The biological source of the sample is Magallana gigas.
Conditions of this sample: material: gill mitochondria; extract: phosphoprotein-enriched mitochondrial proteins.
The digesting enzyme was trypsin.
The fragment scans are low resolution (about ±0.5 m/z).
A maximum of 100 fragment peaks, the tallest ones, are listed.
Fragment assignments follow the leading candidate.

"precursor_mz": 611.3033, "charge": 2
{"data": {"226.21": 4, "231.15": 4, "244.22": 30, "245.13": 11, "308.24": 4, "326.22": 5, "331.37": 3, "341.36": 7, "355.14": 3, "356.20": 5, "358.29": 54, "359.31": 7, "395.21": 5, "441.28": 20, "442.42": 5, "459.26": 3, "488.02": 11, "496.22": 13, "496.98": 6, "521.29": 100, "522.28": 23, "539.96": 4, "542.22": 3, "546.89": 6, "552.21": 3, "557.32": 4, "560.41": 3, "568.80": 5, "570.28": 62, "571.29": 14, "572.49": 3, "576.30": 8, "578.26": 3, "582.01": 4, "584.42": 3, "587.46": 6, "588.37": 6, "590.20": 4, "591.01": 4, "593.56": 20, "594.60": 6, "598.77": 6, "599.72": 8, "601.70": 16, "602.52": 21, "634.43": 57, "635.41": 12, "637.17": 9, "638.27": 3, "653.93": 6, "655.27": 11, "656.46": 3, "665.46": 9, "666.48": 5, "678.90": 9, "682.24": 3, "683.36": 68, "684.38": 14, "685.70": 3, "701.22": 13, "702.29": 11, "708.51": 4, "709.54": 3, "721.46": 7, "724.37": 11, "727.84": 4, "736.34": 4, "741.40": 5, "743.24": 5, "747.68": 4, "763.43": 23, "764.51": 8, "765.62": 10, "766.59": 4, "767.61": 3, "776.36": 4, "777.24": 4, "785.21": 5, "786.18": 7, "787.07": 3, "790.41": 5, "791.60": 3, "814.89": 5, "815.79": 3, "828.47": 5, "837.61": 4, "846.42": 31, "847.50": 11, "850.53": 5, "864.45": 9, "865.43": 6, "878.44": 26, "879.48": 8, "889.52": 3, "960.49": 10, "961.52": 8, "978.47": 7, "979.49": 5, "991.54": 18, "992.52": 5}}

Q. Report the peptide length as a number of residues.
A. The peptide is 10 residues long.

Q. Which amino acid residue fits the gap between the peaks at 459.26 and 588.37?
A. The gap equals 129.11 and corresponds to glutamate (E), which has a residue mass of 129.04.

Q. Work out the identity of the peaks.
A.
  521.29 y4
  683.36 b6-H2O
  570.28 b5-H2O
  634.43 y5
  358.29 y3
  846.42 b7-H2O
  244.22 y2
  878.44 y7
  763.43 y6
  522.28 y4 13C
  602.52 precursor-H2O^2
  441.28 b4-H2O
  991.54 y8
  571.29 b5-H2O 13C
  684.38 b6-H2O 13C
  496.22 y8^2
  701.22 b6
  635.41 y5 13C
  847.50 b7-H2O 13C
  960.49 b8-H2O
  864.45 b7
  879.48 y7 13C
  764.51 y6 13C
  978.47 b8
  359.31 y3 13C
  588.37 b5
  865.43 b7 13C
  979.49 b8 13C
  442.42 b4-H2O 13C
  326.22 b3-H2O
  992.52 y8 13C
  226.21 y2-H2O
  231.15 b2
  459.26 b4

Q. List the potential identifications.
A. ETLDEIYNPK - very high, 99%

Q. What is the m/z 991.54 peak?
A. Assignment for m/z 991.54: y8, i.e. the last 8 residues (LDEIYNPK), charge 1+.